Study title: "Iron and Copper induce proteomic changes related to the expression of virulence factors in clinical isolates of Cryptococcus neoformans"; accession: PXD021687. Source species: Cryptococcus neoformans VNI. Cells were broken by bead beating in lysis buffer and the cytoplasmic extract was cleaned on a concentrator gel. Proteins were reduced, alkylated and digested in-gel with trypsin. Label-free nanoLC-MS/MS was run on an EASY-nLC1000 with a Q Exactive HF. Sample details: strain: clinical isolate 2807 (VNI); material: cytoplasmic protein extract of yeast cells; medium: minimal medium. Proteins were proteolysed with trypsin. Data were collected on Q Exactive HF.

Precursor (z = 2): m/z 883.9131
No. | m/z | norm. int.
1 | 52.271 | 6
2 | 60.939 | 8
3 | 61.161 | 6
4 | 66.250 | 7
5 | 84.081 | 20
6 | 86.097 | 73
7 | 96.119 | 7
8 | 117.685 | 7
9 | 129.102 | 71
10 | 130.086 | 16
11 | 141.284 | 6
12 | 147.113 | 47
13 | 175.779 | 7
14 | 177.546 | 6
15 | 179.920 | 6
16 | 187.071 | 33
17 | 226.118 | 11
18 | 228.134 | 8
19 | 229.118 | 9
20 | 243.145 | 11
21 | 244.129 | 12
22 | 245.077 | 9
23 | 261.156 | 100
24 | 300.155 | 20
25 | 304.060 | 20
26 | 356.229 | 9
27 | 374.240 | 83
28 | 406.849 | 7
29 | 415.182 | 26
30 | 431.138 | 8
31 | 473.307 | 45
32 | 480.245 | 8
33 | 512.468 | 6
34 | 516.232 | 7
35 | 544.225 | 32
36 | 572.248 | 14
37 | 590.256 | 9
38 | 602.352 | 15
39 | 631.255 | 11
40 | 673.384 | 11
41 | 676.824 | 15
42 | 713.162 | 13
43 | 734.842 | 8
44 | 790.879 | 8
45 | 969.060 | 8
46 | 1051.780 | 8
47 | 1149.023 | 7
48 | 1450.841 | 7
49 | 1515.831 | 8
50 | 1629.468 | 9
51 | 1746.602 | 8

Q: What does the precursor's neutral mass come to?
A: M = (m/z − 1.00728) × 2 = 1765.812 Da.

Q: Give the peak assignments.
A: y2 at 261.156; y3 at 374.240; imm(L/I) at 86.097; y1-H2O at 129.102; y1 at 147.113; y4 at 473.307; b2 at 187.071; b5 at 544.225; b4 at 415.182; b3 at 300.155; imm(K-NH3) at 84.081; y1-NH3 at 130.086; y5 at 602.352; y12^2+ at 676.824; y2-NH3 at 244.129; y2-H2O at 243.145; y6 at 673.384; b6 at 631.255; internal-LD at 229.118; internal-DE at 245.077; y3-H2O at 356.229; y14^2+ at 790.879; internal-LN at 228.134; a5 at 516.232

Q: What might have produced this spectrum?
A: DALDESNPDHAEVLNK, high, 99%

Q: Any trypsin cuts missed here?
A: None present.

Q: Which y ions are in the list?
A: y1, y2, y3, y4, y5, y6, y12 and y14.